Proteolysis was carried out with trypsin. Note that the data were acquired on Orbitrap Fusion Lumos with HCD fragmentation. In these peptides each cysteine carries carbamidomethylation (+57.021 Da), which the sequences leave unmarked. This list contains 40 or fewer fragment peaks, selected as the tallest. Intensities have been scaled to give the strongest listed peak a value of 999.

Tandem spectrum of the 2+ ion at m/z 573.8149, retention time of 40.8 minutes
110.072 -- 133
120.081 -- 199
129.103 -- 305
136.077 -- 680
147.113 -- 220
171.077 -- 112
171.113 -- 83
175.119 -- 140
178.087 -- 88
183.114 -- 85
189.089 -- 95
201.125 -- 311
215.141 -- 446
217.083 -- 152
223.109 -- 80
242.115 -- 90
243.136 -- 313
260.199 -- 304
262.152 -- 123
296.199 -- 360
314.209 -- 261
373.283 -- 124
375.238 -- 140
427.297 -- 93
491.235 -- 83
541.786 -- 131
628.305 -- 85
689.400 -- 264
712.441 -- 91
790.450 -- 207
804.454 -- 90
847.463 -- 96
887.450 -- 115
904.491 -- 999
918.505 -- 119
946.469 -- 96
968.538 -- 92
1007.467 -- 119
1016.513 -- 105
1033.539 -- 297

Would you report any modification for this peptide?
No, none to report.

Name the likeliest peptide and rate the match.
* IENTNSIISR | 0.99

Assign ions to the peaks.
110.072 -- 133 ?
120.081 -- 199 ?
129.103 -- 305 ?
136.077 -- 680 ?
147.113 -- 220 ?
171.077 -- 112 ?
171.113 -- 83 ?
175.119 -- 140 y(1)
178.087 -- 88 ?
183.114 -- 85 ?
189.089 -- 95 ?
201.125 -- 311 ?
215.141 -- 446 a(2)
217.083 -- 152 ?
223.109 -- 80 ?
242.115 -- 90 ?
243.136 -- 313 b(2)
260.199 -- 304 ?
262.152 -- 123 y(2)
296.199 -- 360 internal-SII-H2O
314.209 -- 261 internal-SII
373.283 -- 124 ?
375.238 -- 140 y(3)
427.297 -- 93 ?
491.235 -- 83 ?
541.786 -- 131 ?
628.305 -- 85 ?
689.400 -- 264 y(6)
712.441 -- 91 ?
790.450 -- 207 y(7)
804.454 -- 90 ?
847.463 -- 96 ?
887.450 -- 115 ?
904.491 -- 999 y(8)
918.505 -- 119 ?
946.469 -- 96 ?
968.538 -- 92 ?
1007.467 -- 119 ?
1016.513 -- 105 y(9)-NH3
1033.539 -- 297 y(9)

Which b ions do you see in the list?
b2.

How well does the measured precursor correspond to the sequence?
We calculate m/z 573.8093, so the error is +9.8 ppm.

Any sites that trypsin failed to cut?
No.